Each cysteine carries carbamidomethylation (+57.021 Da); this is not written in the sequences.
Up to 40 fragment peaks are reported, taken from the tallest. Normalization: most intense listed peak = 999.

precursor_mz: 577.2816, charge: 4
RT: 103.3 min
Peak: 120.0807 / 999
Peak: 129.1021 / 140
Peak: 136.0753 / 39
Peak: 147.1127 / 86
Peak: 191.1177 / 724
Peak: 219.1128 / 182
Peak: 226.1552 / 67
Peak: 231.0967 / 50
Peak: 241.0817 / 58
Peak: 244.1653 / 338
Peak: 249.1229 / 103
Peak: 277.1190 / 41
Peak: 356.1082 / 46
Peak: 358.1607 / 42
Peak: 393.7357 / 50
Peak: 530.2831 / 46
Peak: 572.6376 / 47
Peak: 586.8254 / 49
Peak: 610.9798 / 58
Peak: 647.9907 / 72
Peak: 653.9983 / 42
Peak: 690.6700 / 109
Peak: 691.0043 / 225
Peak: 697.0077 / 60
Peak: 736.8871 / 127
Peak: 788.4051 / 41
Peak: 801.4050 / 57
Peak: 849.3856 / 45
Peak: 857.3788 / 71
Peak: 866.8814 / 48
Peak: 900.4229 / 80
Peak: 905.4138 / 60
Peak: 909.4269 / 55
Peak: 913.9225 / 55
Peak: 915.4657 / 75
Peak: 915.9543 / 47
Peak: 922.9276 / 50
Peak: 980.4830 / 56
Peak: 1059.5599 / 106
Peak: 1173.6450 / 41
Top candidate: AFEEDLEHYLGSEWRSIPK
Est. probability: 99%
PTMs: none
Precursor mass error: -1.8 ppm
Bonds covered: 9 of 18
From protein: Heme oxygenase (LOC113499275, A0A7E5W4D9)
Observed mass: 2305.097 Da
Order not shown by the fragments: A1-F2, D5-L6, H8-Y9, G11-E13, W14-I17
Explained peaks: [(120.0807, "immonium F"), (129.1021, "y1-18"), (136.0753, "immonium Y"), (147.1127, "y1"), (191.1177, "a2"), (219.1128, "b2"), (226.1552, "y2-18"), (244.1653, "y2"), (249.1229, "int FE-28"), (277.1190, "int FE"), (358.1607, "int EDL"), (393.7357, "y6^2+"), (530.2831, "y9^2+"), (586.8254, "y10^2+"), (736.8871, "y12^2+"), (801.4050, "y13^2+"), (915.4657, "y15^2+"), (1059.5599, "y9")]

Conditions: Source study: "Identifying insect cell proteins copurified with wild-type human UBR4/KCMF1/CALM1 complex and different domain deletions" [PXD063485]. Species sampled: Trichoplusia ni. Sample conditions: strain: High Five cells; material: purified recombinant human UBR4/KCMF1/CALM1 complex with copurified insect proteins; extract: HisTrap affinity and size-exclusion purification. Protease: trypsin. Spectra from Orbitrap Exploris 480, fragmentation method HCD.